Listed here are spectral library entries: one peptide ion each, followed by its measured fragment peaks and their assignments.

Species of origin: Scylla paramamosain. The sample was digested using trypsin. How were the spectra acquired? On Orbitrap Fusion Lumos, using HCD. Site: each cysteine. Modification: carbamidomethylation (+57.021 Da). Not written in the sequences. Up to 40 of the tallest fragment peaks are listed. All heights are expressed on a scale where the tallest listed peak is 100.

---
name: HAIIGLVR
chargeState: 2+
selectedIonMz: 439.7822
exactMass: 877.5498
moz: [110.071,112.087,120.081,127.087,129.102,136.076,136.087,138.066,147.113,152.071,157.133,158.092,164.082,171.149,175.119,178.302,181.108,185.128,197.128,209.103,223.155,239.114,251.150,257.161,265.155,271.177,275.125,284.197,288.203,304.177,322.187,355.234,427.266,444.293,557.377,586.367,628.396,670.460,707.339,741.498]
intensity: [100.0,3.9,13.8,9.2,8.6,13.2,4.7,5.0,4.1,4.1,4.8,7.6,4.7,4.4,37.0,3.7,28.1,3.8,3.9,37.3,11.2,3.8,4.2,10.9,10.2,3.9,3.8,11.4,4.5,14.2,5.6,7.3,5.0,9.6,16.7,4.1,6.9,33.1,3.6,44.0]
assignment: ["imm H","imm R-NH3",null,null,null,null,null,null,null,null,"int. AI-CO","y1-NH3+",null,null,"y1+",null,"a2+","int. AI",null,"b2+",null,null,null,"y2-NH3+",null,null,null,"int. IIG",null,"b3-H2O+","b3+","int. AIIG","y4-NH3+","y4+","y5+",null,null,"y6+",null,"y7+"]
Reliability: 99%

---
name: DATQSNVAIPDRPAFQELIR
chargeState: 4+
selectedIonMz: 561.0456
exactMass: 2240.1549
moz: [110.071,120.081,127.087,129.102,133.086,136.076,159.076,159.092,175.119,178.306,187.071,212.103,213.087,230.114,270.108,352.161,369.189,401.287,471.226,530.329,537.277,556.813,565.327,599.242,622.840,658.388,662.854,671.367,684.345,698.310,716.321,727.909,763.427,860.409,941.448,973.546,1054.531,1139.621,1167.616,1227.647]
intensity: [18.2,13.0,4.4,6.6,3.9,5.3,6.2,3.8,15.4,7.3,5.6,3.3,3.3,5.4,3.2,4.5,7.2,6.3,4.5,5.1,3.3,3.8,25.8,5.1,4.9,3.4,5.2,100.0,3.9,4.9,7.3,15.3,17.8,3.6,7.3,27.6,5.0,3.1,3.1,3.4]
assignment: [null,"imm F",null,null,null,null,"a2+",null,"y1+",null,"b2+","int. TQ-H2O","int. PD","int. TQ","b3-H2O+",null,"int. PDR","y3+",null,"y4+","int. PDRPA","y9-NH3++","y9++","b6-H2O+","y10++","y5+","y11-NH3++","y11++","int. PDRPAF","b7-H2O+","b7+","y12++","y13++",null,null,"y8+",null,null,null,"y10-NH3+"]
Reliability: 99%